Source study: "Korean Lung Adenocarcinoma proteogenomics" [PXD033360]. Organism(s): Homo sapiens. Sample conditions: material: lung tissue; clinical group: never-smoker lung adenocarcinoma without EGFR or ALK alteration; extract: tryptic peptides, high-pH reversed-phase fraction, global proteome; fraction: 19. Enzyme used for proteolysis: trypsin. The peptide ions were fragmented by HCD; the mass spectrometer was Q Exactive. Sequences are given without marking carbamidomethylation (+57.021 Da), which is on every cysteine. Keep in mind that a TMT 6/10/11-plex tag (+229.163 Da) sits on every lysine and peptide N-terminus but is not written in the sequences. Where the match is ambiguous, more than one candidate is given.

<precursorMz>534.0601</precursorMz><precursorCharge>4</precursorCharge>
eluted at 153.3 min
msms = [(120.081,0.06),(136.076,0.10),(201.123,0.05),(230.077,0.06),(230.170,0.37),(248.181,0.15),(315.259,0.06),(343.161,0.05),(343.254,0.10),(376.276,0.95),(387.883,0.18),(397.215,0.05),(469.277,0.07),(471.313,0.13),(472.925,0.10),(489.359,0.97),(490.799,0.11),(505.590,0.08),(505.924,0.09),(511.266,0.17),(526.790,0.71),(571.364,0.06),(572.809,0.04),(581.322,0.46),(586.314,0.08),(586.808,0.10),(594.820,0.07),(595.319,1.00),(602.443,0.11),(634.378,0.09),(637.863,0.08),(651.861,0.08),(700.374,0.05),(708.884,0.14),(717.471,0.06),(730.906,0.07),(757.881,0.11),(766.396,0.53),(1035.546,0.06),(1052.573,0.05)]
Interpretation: LQYFRDHINDIIK (confidence 0.99)
PTMs: only the fixed ones | Molecular formula: C93[13C]8H159N23[15N]2O25 | Monoisotopic mass: 2132.2148 Da | Error: -1.6 ppm | Backbone bonds with an ion: 11 of 12 | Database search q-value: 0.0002 | Measured neutral mass: 2132.211 Da | Residues the ladder does not order: F4-R5
Interpreted peaks:
376.276: y1 +K
489.359: y2 +I
602.443: y3 +I
717.471: y4 +D
343.254: b1 +L
471.313: b2 +Q
634.378: b3 +Y
469.277: b5++ +FR
1052.573: b6 +D
526.790: b6++
595.319: b7++ +H
397.215: b7+++
651.861: b8++ +I
708.884: b9++ +N
472.925: b9+++
766.396: b10++ +D
511.266: b10+++
1035.546: b6-NH3
586.314: b7-H2O++
586.808: b7-NH3++
700.374: b9-NH3++
757.881: b10-NH3++
315.259: a1
230.077: int(ND)
343.161: int(IND)
120.081: immonium F
136.076: immonium Y
230.170: whole tag